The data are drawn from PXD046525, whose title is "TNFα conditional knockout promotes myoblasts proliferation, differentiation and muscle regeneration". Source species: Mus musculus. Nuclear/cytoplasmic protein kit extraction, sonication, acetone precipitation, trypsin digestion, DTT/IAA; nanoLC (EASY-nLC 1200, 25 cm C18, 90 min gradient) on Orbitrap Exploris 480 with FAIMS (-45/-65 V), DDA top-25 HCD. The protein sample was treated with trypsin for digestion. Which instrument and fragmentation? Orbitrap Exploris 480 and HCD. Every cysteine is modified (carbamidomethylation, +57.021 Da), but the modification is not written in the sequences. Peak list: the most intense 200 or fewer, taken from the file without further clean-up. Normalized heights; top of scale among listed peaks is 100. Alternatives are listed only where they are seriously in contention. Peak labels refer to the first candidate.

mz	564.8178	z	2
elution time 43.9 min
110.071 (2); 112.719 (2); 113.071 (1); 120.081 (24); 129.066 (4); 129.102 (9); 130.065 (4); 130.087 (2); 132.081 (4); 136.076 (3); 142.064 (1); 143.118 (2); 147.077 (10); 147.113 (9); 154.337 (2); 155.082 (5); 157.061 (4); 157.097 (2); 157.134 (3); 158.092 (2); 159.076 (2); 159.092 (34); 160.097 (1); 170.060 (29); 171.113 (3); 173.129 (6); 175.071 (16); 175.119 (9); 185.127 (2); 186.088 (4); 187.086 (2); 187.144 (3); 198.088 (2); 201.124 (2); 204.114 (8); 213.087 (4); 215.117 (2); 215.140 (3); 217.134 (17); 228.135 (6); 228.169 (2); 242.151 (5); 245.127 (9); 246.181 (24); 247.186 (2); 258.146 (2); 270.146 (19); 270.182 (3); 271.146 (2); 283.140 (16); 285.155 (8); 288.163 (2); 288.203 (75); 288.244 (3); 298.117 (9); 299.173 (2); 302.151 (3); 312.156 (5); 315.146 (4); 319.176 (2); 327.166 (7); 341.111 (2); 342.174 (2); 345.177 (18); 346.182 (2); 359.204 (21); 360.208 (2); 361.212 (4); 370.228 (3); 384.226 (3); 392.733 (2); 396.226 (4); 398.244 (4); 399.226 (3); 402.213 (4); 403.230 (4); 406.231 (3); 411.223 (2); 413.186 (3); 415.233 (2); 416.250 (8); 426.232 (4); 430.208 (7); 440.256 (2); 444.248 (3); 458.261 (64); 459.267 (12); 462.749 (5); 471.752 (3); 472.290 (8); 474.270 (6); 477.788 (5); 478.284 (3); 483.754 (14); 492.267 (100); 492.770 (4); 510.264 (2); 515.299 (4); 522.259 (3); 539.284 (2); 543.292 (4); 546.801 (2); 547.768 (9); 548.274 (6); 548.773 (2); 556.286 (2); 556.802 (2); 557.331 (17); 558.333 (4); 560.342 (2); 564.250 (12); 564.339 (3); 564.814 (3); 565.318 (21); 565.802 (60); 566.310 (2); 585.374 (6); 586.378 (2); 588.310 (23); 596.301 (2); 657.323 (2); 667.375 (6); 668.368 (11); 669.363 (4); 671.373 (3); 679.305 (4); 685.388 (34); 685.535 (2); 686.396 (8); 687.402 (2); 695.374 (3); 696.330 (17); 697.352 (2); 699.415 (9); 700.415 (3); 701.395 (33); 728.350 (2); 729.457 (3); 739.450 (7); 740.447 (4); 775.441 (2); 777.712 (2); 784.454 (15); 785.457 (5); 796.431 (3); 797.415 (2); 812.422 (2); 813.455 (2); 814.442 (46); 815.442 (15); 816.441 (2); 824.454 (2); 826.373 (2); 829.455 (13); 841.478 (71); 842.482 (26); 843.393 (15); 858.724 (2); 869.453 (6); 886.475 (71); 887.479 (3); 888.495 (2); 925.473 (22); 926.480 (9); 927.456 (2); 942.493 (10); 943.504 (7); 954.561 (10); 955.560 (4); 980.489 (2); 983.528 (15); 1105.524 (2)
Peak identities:
y1-H2O: 129.102
y1-NH3: 130.087
a2: 147.077
y1: 147.113
b2-H2O: 157.061
b2: 175.071
y2-H2O: 228.169
y2: 246.181
y2 13C: 247.186
SLG internal: 258.146
b3-H2O: 270.146
LGV internal: 270.182
GVQ internal: 285.155
VPD internal: 312.156
b4-H2O: 327.166
b4: 345.177
b4 13C: 346.182
y3: 361.212
GVQV internal: 384.226
y7^2: 392.733
VPDV internal: 411.223
a5: 416.250
b5-H2O: 426.232
y4-H2O: 440.256
b5: 444.248
y4: 458.261
y4 13C: 459.267
y9^2: 477.788
y5: 557.331
y5 13C: 558.333
p^2: 564.814
y6-H2O: 667.375
y6-NH3: 668.368
b7: 671.373
y6: 685.388
y6 13C: 686.396
y6 13C2: 687.402
y7: 784.454
y7 13C: 785.457
y8-NH3: 824.454
y8: 841.478
y8 13C: 842.482
y9: 954.561
y9 13C: 955.560
ID: SSLGVQVPDVK, very high
Modified residues: none; Molecular formula: C49H85N13O17; Calculated monoisotopic mass: 1127.6186 Da; Error: +2.1 ppm; Explained intensity: 31%; Source protein: Dolichyl-diphosphooligosaccharide--protein glycosyltransferase subunit 2 (Rpn2, Q9DBG6); Protein positions: 59-69; Taxon: Mus musculus; Precursor neutral mass: 1127.621 Da; Stretches of unproven order: none